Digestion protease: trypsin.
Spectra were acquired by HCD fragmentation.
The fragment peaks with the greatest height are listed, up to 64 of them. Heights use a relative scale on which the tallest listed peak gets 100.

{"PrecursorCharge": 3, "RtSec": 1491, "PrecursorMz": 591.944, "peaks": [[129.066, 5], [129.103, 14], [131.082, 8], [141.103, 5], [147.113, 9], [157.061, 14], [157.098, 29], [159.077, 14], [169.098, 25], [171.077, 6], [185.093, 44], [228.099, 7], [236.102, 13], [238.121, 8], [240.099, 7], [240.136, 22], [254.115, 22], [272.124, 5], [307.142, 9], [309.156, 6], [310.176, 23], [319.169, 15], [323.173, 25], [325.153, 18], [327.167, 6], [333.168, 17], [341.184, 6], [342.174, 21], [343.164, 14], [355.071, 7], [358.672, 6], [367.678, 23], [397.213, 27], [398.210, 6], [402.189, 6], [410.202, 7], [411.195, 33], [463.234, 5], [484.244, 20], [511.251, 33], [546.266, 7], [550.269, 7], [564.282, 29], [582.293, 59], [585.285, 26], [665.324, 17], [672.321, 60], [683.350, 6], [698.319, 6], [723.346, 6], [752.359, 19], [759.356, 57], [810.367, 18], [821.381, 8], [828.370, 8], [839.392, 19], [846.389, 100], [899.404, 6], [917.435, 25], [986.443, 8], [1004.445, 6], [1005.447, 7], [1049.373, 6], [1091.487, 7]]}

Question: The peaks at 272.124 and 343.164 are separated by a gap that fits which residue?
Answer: A difference of 71.040 is observed; it matches alanine (A), residue mass 71.037.

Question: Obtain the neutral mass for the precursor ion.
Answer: 1772.810 Da [(m/z − 1.00728) × 3].

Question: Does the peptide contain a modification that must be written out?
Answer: No, none to report.

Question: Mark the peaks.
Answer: 129.103 is y1-H2O; 131.082 is int. SA-CO; 141.103 is int. AP-CO; 147.113 is y1; 157.098 is a2; 159.077 is int. SA; 169.098 is int. AP; 185.093 is b2; 240.136 is int. APA; 254.115 is b3-H2O; 272.124 is b3; 310.176 is y2; 325.153 is b4-H2O; 327.167 is int. SAPA; 341.184 is int. PAAT; 343.164 is b4; 397.213 is y3; 484.244 is y4; 511.251 is b6; 564.282 is b7-H2O; 582.293 is b7; 585.285 is y5; 665.324 is b8-H2O; 672.321 is y6; 752.359 is b9-H2O; 759.356 is y7; 828.370 is y8-H2O; 839.392 is b10-H2O; 846.389 is y8; 899.404 is y9-H2O; 917.435 is y9; 986.443 is y10-H2O; 1004.445 is y10; 1005.447 is y10 isotope; 1091.487 is y11

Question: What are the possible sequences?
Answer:
1) SPSAPAATSSASSSTSSYK, probability 0.99